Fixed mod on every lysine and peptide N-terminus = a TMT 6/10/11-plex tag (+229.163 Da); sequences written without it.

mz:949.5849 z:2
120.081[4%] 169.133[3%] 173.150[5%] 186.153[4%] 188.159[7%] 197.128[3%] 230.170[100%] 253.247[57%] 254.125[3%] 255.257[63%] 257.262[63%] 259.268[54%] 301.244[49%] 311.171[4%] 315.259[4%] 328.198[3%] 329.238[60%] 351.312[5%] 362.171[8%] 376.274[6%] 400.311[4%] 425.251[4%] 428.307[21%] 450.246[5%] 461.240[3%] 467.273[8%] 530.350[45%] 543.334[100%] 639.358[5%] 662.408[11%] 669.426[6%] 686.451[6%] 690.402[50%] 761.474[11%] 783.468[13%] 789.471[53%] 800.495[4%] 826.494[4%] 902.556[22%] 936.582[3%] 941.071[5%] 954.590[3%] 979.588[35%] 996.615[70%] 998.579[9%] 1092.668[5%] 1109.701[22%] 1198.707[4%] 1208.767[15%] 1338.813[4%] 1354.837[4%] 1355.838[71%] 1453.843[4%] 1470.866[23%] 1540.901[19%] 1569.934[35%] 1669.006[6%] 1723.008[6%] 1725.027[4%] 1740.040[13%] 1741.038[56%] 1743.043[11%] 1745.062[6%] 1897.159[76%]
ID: VVDFVIPVNRPGK
Match probability: 99%
Mods: only the fixed ones | Chemical formula: C83[13C]8H150N20[15N]2O21 | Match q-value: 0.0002 | Measured neutral mass: 1897.155 Da | Stretches of unproven order: P7-V8, P11-G12
Explained peaks: 376.274: y1 +K, 530.350: y3 +PG, 686.451: y4 +R, 800.495: y5 +N, 996.615: y7 +PV, 1109.701: y8 +I, 1208.767: y9 +V, 1355.838: y10 +F, 1470.866: y11 +D, 1569.934: y12 +V, 329.238: b1 +V, 428.307: b2 +V, 543.334: b3 +D, 690.402: b4 +F, 789.471: b5 +V, 902.556: b6 +I, 669.426: y4-NH3, 783.468: y5-NH3, 979.588: y7-NH3, 1092.668: y8-NH3, 1338.813: y10-NH3, 1453.843: y11-NH3, 301.244: a1, 400.311: a2, 662.408: a4, 761.474: a5, 941.071: prec-NH3++, 169.133: int(PV-CO), 197.128: int(PV), 311.171: int(PVN), 362.171: int(VDF), 461.240: int(VDFV), 467.273: int(PVNR), 120.081: Imm-F, 230.170: intact tag

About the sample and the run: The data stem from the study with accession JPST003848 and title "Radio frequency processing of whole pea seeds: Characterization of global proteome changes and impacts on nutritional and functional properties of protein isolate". Sample origin: Lathyrus oleraceus subsp. oleraceus. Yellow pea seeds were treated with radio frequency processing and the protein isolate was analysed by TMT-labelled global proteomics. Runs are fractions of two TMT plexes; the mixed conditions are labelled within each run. Experimental condition: material: seed protein isolate. Proteins were subjected to digestion with trypsin. These spectra were measured on Q Exactive.